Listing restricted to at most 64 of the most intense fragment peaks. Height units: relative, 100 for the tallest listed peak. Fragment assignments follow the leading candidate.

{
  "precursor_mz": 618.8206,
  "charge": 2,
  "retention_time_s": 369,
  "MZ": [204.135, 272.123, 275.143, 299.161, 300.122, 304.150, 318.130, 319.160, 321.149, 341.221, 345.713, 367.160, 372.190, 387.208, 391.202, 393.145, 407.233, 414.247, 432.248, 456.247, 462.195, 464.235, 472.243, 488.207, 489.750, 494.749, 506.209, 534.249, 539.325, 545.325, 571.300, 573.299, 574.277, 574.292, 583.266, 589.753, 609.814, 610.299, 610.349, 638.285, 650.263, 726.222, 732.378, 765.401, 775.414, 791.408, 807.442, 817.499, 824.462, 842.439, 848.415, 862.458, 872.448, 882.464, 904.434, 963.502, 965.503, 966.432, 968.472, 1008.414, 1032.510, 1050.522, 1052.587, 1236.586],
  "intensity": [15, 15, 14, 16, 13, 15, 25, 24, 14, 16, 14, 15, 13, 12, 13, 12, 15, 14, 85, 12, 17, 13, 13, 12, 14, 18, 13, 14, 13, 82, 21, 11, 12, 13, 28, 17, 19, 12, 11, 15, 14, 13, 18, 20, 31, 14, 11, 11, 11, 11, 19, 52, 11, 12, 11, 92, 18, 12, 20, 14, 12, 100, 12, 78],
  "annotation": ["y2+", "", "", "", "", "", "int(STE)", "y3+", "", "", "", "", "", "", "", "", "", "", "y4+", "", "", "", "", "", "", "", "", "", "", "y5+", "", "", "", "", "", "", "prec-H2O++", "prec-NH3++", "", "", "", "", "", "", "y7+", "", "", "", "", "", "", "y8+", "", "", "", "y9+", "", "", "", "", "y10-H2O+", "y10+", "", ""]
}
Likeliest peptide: SVSTSTEIIN[Deamidated]GK
Confidence: 99%
Modifications: deamidation on N10; Bond coverage: 8 of 11; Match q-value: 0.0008; Precursor neutral mass: 1235.627 Da; Residues the ladder does not order: S1-V2, T6-E7, G11-K12

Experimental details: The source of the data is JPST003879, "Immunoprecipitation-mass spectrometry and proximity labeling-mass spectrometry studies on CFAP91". This one is from Mus musculus. Sample details: method: nanoLC-MS/MS, timsTOF Pro. Peptides were generated by digestion with trypsin.